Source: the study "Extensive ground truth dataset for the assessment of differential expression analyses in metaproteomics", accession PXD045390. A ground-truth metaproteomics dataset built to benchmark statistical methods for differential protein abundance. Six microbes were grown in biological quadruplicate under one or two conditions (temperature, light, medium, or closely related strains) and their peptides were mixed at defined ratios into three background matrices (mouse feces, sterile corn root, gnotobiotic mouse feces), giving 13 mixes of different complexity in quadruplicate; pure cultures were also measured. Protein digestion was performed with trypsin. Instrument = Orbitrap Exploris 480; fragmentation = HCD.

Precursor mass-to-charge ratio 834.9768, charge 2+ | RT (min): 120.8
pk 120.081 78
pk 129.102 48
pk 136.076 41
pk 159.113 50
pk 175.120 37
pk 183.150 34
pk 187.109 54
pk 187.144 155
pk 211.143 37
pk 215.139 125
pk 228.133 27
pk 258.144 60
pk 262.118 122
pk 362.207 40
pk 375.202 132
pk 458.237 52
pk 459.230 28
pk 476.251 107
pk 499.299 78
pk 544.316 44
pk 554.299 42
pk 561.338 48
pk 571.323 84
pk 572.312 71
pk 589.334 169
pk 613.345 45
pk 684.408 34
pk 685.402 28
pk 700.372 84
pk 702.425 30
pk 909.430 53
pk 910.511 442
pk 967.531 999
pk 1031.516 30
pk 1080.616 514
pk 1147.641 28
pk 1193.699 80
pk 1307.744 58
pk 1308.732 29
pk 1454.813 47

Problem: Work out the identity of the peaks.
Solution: 967.531 [y10]; 1080.616 [y11]; 910.511 [y9]; 589.334 [b5]; 187.144 [a2]; 375.202 [internal IFN]; 215.139 [b2]; 262.118 [internal FN]; 476.251 [b4]; 571.323 [b5-H2O]; 700.372 [y7]; 1193.699 [y12]; 120.081 [imm. F]; 499.299 [y5]; 572.312 [b5-NH3]; 1307.744 [y13]; 458.237 [b4-H2O]; 561.338 [a5]; 1454.813 [y14]; 613.345 [y6]; 362.207 [b3]; 211.143 [internal PL]; 175.120 [y1]; 183.150 [internal PL-CO]; 684.408 [b6-H2O]; 702.425 [b6]; 228.133 [internal NL]

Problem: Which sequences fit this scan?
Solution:
* TIFNLLGPLSNPAGVR (prob. 0.99)

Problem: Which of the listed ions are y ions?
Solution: y1, y5, y6, y7, y9, y10, y11, y12, y13 and y14.

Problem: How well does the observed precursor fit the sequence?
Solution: Calc. m/z 834.9752, error +1.9 ppm.

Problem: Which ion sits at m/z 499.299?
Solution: It is y5 at m/z 499.299: the last 5 residues (PAGVR), charge 1+.

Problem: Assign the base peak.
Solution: That's y10 at m/z 967.531, in other words the last 10 residues (GPLSNPAGVR), charge 1+.